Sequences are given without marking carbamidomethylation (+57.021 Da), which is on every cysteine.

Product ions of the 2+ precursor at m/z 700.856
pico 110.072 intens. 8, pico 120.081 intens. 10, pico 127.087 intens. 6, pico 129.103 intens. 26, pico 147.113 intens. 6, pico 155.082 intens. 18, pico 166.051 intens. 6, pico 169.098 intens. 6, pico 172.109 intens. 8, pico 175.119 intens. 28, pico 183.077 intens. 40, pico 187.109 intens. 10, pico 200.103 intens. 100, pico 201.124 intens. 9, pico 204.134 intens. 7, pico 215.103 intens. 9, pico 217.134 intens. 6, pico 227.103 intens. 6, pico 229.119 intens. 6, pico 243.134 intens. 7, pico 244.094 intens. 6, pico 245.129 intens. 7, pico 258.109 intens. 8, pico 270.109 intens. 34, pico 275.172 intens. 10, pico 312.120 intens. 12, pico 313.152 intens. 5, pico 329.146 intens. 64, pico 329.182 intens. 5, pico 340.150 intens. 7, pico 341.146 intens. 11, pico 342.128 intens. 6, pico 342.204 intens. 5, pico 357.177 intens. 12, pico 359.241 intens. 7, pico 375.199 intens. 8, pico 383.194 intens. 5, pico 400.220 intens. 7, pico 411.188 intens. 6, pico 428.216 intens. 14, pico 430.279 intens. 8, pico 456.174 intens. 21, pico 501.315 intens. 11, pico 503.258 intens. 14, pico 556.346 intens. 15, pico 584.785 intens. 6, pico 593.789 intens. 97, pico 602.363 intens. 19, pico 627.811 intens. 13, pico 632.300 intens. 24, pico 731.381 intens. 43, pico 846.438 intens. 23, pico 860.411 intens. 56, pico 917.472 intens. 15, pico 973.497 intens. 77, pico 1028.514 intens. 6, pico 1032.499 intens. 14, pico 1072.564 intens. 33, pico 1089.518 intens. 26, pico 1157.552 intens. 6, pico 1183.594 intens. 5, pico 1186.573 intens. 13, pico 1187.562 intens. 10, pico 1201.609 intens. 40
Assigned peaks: {"a2": 172.109, "y1": 175.119, "b2-NH3": 183.077, "b2": 200.103, "internal EV-CO": 201.124, "internal EV": 229.119, "internal LE": 243.134, "internal QE": 258.109, "b3-NH3": 312.120, "b3": 329.146, "internal EVL": 342.204, "internal QEV": 357.177, "y3": 375.199, "a4": 400.220, "b4-NH3": 411.188, "b4": 428.216, "y4": 503.258, "y5": 632.300, "y7": 860.411, "y8": 973.497, "y9": 1072.564, "y10-H2O": 1183.594, "y10": 1201.609}
What it could be:
1. AQEVLEVEQAER - 99%
Calculated mass: 1399.6943 Da; Explained intensity: 50%; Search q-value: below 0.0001; From protein: Signal recognition particle protein (ffh, A1B8V0); Residues: 308-319; Neutral mass: 1399.697 Da; Residues the ladder does not order: A1-Q2, E6-V7, A10-E11

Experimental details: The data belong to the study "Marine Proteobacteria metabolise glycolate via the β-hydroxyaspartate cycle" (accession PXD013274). Derived from Paracoccus denitrificans PD1222. Sample details: strain: PD1222; material: cells; time: mid-exponential phase; extract: SDS lysate, tryptic peptides (SP3). Proteolytic enzyme: trypsin. MS instrument: Q Exactive.